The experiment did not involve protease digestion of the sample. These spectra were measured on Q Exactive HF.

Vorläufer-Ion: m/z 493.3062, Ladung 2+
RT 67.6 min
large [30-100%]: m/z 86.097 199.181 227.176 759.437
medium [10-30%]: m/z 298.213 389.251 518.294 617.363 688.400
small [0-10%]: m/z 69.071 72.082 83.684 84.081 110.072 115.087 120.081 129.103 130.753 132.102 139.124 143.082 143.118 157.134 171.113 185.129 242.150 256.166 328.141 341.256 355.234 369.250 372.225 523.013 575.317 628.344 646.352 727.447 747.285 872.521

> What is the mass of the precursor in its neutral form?
984.598 Da. Working: subtract the proton mass 1.00728 from the m/z, then multiply by 2.

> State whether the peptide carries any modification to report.
No modifications to list.

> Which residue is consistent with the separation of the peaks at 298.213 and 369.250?
Observed difference: 71.037. Matching residue: alanine (A). Residue mass: 71.037.

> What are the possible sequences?
ILAAVETRL
How sure: firm, 99%

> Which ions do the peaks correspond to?
immonium V = 72.082, immonium L/I = 86.097, int(AA-CO) = 115.087, y1 = 132.102, int(AA) = 143.082, int(AV-CO) = 143.118, int(LA-CO) = 157.134, int(AV) = 171.113, int(LA) = 185.129, a2 = 199.181, b2 = 227.176, int(AAV) = 242.150, int(LAA) = 256.166, b3 = 298.213, a4 = 341.256, int(LAAV) = 355.234, b4 = 369.250, y3-NH3 = 372.225, y3 = 389.251, y4 = 518.294, y5 = 617.363, y6 = 688.400, y7 = 759.437, y8 = 872.521

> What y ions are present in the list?
y1, y3, y4, y5, y6, y7 and y8.